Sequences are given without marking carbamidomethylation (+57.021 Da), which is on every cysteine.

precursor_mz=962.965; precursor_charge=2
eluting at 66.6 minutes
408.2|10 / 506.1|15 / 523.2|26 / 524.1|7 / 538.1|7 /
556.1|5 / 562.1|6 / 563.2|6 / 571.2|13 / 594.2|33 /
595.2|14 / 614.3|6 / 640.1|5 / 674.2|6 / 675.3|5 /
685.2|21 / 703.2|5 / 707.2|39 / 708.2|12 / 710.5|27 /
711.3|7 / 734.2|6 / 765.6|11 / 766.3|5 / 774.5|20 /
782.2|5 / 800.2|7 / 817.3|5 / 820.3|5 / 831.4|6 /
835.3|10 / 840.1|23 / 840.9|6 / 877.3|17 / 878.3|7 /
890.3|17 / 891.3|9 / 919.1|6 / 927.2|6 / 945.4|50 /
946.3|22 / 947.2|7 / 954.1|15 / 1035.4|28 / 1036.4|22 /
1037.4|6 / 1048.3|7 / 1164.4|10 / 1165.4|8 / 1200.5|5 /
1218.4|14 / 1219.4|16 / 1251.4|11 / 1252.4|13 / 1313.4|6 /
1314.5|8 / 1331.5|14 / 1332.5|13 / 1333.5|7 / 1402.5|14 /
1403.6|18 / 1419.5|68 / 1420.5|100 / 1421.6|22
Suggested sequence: VFMQPASEGTGIIAGGAM[Dioxidation]R
Est. probability: 85%
PTMs: dioxidation on M18
Monoisotopic mass: 1923.9183 Da
Matched intensity: 54%
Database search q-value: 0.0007
From protein: Small ribosomal subunit protein uS5 (rpsE, P0A7W3)
Species: Escherichia coli
Interpreted peaks: y15 at 1419.5 | y7 at 707.2 | y6 at 594.2 | y11 at 1035.4 | y15++ at 710.5 | y5 at 523.2 | y17++ at 840.1 | y11 isotope at 1036.4 | y16++ at 774.5 | y9 at 877.3 | b8 at 890.3 | precursor-H2O++ at 954.1 | b4 at 506.1 | b12 at 1218.4 | y6 isotope at 595.2 | b13 at 1331.5 | b14 or y15-NH3 at 1402.5 | b13 isotope at 1332.5 | y7 isotope at 708.2 | y13 at 1251.4 | y12 at 1164.4 | b8 isotope at 891.3 | y12 isotope at 1165.4 | b13-NH3 at 1314.5 | y5 isotope at 524.1 | b10 at 1048.3 | y9 isotope at 878.3 | b6 at 674.2 | b12-H2O at 1200.5 | y8 at 820.3

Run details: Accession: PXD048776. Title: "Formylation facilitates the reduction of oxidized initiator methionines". This one is from Escherichia coli. Sample details: method: C18 nanoLC, Orbitrap Fusion Lumos, positive mode, DDA CID. Digestion was done with trypsin. Tandem mass spectra were obtained by CID. The fragment scans are low resolution (about ±0.5 m/z).